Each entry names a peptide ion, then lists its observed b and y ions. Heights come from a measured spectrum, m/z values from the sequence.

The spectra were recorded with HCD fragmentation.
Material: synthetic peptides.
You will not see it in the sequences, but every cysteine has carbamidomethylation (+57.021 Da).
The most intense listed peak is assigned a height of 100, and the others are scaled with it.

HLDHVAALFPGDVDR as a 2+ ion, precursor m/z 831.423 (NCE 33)
175.119 42 y1+
251.150 35 b2+
290.146 6 y2+
366.177 34 b3+
389.214 32 y3+
503.236 20 b4+
504.241 4 y4+
561.263 4 y5+
602.305 24 b5+
648.838 5 y12++
658.315 36 y6+
673.342 11 b6+
744.367 11 b14++
744.379 11 b7+
805.384 25 y7+
857.463 14 b8+
918.468 21 y8+
989.505 34 y9+
1004.531 11 b9+
1060.542 100 y10+
1159.611 28 y11+
1273.632 6 b12+
1296.670 39 y12+
1411.696 34 y13+

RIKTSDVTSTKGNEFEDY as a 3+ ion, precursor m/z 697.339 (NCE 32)
182.081 100 y1+
270.192 7 b2+
293.687 2 b5++
297.108 77 y2+
351.201 22 b6++
398.287 9 b3+
400.735 15 b7++
426.151 3 y3+
451.259 7 b8++
494.775 3 b9++
499.335 5 b4+
545.299 4 b10++
573.219 2 y4+
586.367 5 b5+
609.346 7 b11++
637.857 7 b12++
694.878 13 b13++
701.394 38 b6+
759.400 32 b14++
800.462 15 b7+
832.934 18 b15++
897.455 18 b16++
901.510 9 b8+
954.969 23 b17++
988.542 4 b9+
1001.421 2 y8+
1089.590 7 b10+
1102.469 2 y9+
1189.501 4 y10+
1217.685 4 b11+
1290.548 3 y11+

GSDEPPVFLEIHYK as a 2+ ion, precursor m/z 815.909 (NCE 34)
145.061 4 b2+
147.113 35 y1+
260.088 23 b3+
310.176 32 y2+
389.130 11 b4+
447.235 38 y3+
560.319 31 y4+
573.321 24 y9++
621.848 100 y10++
689.362 21 y5+
802.446 29 y6+
949.514 52 y7+
1048.583 18 y8+
1145.635 62 y9+
1242.688 54 y10+